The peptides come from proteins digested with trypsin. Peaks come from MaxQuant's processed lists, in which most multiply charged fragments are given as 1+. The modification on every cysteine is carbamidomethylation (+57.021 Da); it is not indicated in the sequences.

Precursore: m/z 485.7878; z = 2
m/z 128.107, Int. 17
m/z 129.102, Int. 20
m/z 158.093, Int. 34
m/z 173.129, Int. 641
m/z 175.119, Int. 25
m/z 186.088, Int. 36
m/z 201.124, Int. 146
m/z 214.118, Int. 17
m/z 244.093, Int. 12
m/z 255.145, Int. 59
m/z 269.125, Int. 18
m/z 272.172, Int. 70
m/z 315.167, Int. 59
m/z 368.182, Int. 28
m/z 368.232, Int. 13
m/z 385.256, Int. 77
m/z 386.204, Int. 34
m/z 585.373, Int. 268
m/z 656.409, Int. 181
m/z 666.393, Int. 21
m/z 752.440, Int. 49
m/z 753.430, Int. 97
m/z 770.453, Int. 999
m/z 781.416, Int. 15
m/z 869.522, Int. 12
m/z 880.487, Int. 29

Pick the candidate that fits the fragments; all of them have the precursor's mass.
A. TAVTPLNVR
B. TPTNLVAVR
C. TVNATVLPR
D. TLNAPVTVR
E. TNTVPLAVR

TVNATVLPR, candidate C. Number of matched b and y ions: 2 for A, 2 for B, 10 for C, 2 for D and 2 for E.

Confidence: 99%
Identified fragments:
158.093	y1-NH3
173.129	a2
175.119	y1
186.088	internal NA
201.124	b2
214.118	internal VN
255.145	y2-NH3
272.172	y2
315.167	b3
368.232	y3-NH3
385.256	y3
386.204	b4
585.373	y5
656.409	y6
752.440	y7-H2O
753.430	y7-NH3
770.453	y7
869.522	y8